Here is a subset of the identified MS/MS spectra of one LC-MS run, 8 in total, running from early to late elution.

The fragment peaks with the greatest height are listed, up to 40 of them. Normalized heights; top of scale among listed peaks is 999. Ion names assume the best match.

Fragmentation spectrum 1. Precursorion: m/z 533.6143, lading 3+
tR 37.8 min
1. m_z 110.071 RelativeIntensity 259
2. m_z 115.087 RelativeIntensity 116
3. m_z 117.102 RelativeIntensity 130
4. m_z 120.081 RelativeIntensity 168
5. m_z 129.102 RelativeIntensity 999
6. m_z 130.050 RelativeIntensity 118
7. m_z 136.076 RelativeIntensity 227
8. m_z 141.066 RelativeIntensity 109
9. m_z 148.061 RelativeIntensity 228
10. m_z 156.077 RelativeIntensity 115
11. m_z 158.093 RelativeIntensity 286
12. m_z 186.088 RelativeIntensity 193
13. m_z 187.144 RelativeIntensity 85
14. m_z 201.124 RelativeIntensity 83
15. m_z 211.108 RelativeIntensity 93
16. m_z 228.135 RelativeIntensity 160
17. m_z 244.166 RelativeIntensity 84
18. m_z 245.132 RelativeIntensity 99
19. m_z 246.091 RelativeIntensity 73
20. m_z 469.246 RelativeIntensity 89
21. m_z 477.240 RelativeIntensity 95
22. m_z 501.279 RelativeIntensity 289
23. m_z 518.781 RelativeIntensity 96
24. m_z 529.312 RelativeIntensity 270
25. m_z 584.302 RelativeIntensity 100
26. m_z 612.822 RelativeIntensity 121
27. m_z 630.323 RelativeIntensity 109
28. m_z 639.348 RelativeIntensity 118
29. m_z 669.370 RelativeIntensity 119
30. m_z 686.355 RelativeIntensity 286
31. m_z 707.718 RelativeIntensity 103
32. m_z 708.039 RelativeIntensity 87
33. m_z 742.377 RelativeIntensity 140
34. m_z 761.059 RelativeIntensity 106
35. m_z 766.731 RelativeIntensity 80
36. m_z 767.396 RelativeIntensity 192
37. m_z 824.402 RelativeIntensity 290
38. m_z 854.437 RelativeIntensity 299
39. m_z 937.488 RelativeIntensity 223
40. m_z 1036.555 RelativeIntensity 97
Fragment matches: F immonium 120.081; Y immonium 136.076; y1-NH3 158.093; b2-NH3 211.108; b2 228.135; y11++ 612.822; y5 639.348; y12++ 686.355; y7 854.437
Top hit: VQFGANKSQYSLTR, 0.90
Modified residues: none
Protein's organism: Homo sapiens
Observed mass: 1597.821 Da
Likely interfering peptide: NANMMVLGHEPRQT [z=3] - b2 186.088; y4 501.279; y5 630.323; y7 824.402; y8 937.488; y9 1036.555

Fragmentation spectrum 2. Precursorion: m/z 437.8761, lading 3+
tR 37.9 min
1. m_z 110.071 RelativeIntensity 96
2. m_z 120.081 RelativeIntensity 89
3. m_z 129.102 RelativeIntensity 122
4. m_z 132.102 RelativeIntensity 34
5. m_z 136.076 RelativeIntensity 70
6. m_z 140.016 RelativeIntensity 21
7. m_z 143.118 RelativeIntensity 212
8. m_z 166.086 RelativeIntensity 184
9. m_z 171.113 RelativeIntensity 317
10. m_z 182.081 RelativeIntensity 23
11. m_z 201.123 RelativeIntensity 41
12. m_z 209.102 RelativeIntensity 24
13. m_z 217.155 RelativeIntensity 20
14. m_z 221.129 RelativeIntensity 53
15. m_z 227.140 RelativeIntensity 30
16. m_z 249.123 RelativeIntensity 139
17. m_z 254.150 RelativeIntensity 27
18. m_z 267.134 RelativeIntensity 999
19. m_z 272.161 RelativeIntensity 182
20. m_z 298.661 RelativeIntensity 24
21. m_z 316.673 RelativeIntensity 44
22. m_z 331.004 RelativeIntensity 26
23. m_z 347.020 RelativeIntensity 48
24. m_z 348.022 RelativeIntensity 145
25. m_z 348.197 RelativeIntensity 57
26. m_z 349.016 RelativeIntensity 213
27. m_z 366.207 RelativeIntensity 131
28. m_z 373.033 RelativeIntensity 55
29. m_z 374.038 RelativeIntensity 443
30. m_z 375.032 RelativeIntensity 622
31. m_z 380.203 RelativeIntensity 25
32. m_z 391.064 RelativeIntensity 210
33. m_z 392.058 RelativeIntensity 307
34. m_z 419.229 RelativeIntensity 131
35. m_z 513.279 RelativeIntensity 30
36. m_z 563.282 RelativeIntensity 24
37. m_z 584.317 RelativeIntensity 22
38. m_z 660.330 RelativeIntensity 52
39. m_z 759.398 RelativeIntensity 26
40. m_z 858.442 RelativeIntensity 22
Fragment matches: H immonium 110.071; Y immonium 136.076; y1 182.081; b5 513.279; y9++ 563.282; b8-CH4SO 858.442
Top hit: ADRVAM[+15.9949]YVHAY, 0.90
Modified residues: oxidation on M6
Protein's organism: Homo sapiens
Observed mass: 1310.606 Da

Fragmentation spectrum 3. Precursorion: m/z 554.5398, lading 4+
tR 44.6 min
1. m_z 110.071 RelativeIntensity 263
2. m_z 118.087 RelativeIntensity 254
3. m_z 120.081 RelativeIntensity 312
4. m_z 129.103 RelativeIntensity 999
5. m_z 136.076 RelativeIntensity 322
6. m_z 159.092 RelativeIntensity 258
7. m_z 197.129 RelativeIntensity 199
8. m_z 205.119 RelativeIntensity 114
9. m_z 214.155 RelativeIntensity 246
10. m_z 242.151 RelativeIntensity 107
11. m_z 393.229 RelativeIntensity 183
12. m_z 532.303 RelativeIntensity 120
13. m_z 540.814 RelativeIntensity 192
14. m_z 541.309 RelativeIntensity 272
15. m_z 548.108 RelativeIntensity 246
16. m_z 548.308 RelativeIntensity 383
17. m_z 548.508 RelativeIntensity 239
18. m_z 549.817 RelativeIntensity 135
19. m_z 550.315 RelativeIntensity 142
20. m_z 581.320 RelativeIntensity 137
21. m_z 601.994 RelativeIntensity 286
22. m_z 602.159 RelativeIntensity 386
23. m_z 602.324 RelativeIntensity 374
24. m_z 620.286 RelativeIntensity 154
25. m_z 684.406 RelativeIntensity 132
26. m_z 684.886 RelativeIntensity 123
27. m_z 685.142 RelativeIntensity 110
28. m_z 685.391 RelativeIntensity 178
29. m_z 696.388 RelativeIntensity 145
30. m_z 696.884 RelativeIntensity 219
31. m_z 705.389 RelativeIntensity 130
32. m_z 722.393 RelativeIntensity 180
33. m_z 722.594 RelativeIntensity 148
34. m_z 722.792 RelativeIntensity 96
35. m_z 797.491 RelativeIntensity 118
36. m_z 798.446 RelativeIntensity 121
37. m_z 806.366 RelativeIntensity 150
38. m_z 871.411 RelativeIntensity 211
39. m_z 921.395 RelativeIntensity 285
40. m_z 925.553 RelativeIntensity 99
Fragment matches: y1 118.087; W immonium 159.092; y2 205.119; a2 214.155; b2 242.151; b10-H2O++ 540.814; b10-NH3++ 541.309; b10++ 549.817; b10++ isotope 550.315; y6 620.286; b13-H2O++ 696.388; b13-NH3++ 696.884; b13++ 705.389; y7 806.366; y8 921.395
Top hit: QLTAEKRVATPVDWKDGDSV, 0.90
Modified residues: none
Protein's organism: Homo sapiens
Observed mass: 2214.130 Da

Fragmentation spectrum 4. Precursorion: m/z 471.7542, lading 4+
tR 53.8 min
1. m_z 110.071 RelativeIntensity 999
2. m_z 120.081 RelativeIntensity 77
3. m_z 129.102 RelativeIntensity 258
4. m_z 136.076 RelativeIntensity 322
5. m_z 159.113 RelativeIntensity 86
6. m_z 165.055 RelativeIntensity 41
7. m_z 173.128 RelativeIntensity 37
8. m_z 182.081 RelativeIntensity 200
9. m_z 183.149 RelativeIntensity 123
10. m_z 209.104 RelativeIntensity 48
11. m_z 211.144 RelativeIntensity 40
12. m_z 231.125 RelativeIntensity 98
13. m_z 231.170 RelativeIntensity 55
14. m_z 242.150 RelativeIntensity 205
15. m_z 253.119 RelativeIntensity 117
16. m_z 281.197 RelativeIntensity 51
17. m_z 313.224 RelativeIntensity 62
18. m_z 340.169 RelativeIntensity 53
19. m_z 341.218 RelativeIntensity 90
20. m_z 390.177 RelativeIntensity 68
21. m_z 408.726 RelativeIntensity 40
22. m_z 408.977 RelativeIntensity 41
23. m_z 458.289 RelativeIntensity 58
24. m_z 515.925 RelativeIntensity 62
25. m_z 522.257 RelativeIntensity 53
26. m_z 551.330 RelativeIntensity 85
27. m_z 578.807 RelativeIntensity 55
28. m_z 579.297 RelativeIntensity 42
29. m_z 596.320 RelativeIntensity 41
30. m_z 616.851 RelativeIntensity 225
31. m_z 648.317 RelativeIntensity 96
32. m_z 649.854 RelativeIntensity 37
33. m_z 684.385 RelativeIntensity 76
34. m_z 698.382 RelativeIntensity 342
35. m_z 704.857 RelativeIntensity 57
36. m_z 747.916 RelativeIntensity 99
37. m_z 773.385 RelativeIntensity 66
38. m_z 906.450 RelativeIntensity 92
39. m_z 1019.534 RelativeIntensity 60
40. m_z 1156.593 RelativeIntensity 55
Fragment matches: H immonium 110.071; Y immonium 136.076; y1 182.081; a2 183.149; HA internal 209.104; b2 211.144; y2 253.119; y3 390.177; b4-H2O 458.289; y13+++ 515.925; b10++ 551.330; y15+++ 596.320; b11++ 616.851; y11++ 648.317; b12++ 698.382; y12++ 704.857; b13++ 747.916; y13++ 773.385
Top hit: PLKHLADRVAMYVHAY, 0.99
Modified residues: none
Protein's organism: Homo sapiens
Observed mass: 1882.988 Da

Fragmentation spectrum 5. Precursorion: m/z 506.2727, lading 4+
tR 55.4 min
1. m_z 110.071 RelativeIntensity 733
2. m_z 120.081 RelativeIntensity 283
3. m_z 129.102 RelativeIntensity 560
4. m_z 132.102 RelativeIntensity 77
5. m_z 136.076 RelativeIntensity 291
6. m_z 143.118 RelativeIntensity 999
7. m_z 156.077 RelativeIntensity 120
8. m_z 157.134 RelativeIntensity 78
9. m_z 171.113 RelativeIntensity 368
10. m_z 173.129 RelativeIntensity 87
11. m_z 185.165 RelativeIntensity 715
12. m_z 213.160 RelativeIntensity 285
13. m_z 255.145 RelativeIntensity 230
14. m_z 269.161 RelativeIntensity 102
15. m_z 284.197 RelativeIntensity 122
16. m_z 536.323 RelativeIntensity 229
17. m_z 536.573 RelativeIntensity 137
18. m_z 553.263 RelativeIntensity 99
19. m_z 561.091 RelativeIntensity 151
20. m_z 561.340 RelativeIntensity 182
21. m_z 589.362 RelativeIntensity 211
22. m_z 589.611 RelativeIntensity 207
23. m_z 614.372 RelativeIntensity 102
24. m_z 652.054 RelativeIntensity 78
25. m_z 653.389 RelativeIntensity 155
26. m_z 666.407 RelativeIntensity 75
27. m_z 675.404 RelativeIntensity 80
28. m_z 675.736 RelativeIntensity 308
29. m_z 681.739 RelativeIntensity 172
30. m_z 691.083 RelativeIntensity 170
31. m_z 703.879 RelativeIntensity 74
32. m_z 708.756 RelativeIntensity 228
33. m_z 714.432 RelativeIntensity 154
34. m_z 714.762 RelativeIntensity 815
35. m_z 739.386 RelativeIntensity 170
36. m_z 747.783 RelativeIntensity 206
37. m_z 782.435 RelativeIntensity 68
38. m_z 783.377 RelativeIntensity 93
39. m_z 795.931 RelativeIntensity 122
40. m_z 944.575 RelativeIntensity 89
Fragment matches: H immonium 110.071; y1 132.102; Y immonium 136.076; y2 269.161; b4 553.263; b12++ 703.879; b13++ 739.386; b14++ 795.931
Top hit: RMQHLIAREAEAAIYHL, 0.90
Modified residues: none
Protein's organism: Homo sapiens
Observed mass: 2021.062 Da

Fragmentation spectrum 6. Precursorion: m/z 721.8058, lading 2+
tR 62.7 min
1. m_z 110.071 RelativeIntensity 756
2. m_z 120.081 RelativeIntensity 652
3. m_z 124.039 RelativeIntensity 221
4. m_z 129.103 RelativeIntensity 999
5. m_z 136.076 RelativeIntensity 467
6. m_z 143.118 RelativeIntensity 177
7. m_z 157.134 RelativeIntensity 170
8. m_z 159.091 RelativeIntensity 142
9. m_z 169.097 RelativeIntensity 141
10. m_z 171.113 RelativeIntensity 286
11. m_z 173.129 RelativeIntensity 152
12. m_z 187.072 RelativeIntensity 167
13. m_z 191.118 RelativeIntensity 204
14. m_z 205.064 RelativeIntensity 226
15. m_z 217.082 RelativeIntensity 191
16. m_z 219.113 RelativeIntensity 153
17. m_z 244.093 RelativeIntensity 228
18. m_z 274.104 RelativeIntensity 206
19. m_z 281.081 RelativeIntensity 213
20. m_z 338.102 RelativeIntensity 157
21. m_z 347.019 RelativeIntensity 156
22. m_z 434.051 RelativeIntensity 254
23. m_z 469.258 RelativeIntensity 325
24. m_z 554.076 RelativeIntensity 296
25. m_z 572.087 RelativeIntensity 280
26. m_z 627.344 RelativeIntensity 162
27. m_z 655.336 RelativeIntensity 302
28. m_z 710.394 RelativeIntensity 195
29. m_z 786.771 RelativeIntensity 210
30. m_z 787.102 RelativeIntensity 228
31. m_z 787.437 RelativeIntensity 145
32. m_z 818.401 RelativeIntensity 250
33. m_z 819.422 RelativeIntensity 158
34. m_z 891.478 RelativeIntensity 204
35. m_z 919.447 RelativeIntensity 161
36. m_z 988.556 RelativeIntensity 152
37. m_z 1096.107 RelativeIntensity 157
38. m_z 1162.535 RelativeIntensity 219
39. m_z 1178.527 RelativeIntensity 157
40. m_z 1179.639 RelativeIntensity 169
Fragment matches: H immonium 110.071; F immonium 120.081; Y immonium 136.076; W immonium 159.091; a2 191.118; y2-CH4SO 217.082; b2 219.113; GEG internal 244.093; y3-CH4SO 274.104; y2 281.081; y3 338.102; b4 469.258; a5 627.344; b5 655.336; b6 818.401; b7 919.447; b10 1162.535
Top hit: AFLHWYTGEGM[+15.9949]D, 0.99
Modified residues: oxidation on M11
Observed mass: 1441.597 Da

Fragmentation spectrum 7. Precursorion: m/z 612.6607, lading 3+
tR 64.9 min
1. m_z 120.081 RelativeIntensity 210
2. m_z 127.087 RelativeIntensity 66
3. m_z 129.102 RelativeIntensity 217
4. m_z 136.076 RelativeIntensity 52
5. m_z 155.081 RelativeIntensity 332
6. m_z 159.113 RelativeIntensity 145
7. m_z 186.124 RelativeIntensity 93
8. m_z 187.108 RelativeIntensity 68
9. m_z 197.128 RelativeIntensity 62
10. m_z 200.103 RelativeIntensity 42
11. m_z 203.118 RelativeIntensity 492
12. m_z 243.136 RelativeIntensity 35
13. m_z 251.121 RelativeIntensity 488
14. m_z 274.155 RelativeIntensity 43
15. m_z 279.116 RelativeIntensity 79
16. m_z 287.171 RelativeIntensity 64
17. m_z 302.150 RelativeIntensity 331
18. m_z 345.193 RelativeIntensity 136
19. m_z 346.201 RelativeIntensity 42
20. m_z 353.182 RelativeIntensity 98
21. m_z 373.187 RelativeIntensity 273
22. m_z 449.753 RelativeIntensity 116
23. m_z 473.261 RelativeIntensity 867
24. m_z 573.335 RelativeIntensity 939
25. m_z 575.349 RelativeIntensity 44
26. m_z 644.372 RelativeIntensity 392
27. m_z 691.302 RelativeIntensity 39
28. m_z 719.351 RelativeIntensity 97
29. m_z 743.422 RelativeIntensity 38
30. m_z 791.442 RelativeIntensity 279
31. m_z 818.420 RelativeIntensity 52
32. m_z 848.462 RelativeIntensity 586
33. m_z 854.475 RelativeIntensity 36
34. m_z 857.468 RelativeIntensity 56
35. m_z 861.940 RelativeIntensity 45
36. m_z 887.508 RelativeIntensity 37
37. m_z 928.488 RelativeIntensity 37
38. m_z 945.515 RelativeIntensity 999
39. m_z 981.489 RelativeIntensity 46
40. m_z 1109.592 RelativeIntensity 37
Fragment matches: Y immonium 136.076; y3++ 203.118; y7 719.351; y8 818.420; y16++ 861.940; y9 981.489; y10 1109.592
Top hit: IGSELVQKYVGEGARMV, 0.90
Modified residues: none
Protein's organism: Homo sapiens
Observed mass: 1834.960 Da
Likely interfering peptide: FMPGFAPLTSR [z=2] - b2 279.116; y5 573.335; y6 644.372; y7 791.442; y8 848.462; y9 945.515

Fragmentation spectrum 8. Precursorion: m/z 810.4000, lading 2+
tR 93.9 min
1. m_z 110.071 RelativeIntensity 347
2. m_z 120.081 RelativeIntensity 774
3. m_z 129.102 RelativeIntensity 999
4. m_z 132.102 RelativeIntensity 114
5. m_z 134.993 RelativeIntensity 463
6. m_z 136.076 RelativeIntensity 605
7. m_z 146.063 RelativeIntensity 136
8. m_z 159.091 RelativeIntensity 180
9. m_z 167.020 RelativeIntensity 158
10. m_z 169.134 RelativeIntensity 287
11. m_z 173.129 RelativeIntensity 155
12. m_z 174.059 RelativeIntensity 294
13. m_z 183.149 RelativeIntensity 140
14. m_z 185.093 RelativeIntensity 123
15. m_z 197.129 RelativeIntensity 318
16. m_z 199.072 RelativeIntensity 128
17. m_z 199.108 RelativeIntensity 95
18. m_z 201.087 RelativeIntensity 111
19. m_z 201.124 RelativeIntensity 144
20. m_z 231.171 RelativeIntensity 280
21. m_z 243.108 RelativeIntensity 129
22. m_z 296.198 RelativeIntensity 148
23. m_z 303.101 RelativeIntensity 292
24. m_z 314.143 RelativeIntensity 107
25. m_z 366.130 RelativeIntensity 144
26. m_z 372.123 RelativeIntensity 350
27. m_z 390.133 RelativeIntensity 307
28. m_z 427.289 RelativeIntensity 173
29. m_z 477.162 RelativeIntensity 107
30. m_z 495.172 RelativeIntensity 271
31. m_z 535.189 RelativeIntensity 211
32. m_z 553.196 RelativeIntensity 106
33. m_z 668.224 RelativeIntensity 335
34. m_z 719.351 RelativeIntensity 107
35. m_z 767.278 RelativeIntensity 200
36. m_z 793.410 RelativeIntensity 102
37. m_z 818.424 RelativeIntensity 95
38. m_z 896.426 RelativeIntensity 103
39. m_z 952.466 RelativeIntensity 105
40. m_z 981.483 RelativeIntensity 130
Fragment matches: y1 132.102; Y immonium 136.076; a1 146.063; b1 174.059; y2 231.171; PVV internal 296.198; b2 303.101; SYD internal 366.130; b3-H2O 372.123; b3 390.133; y4 427.289; ESYD internal 495.172; b4-H2O 535.189; b4 553.196; b5 668.224
Top hit: [+42.0106]-MESYDVIANQPVVI, 0.99
Modified residues: acetylation on the N-terminus
Protein's organism: Homo sapiens
Observed mass: 1618.785 Da

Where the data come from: Organisms in this study: Escherichia coli and Homo sapiens. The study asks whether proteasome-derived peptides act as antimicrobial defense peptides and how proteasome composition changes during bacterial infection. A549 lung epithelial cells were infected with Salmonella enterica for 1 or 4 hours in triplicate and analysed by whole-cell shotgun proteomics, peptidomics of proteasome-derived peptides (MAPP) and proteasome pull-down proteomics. Conditions of this sample: strain: A549; material: cells. Peptides analyzed as is, no protease digest. Spectra from Orbitrap Exploris 480, fragmentation method HCD.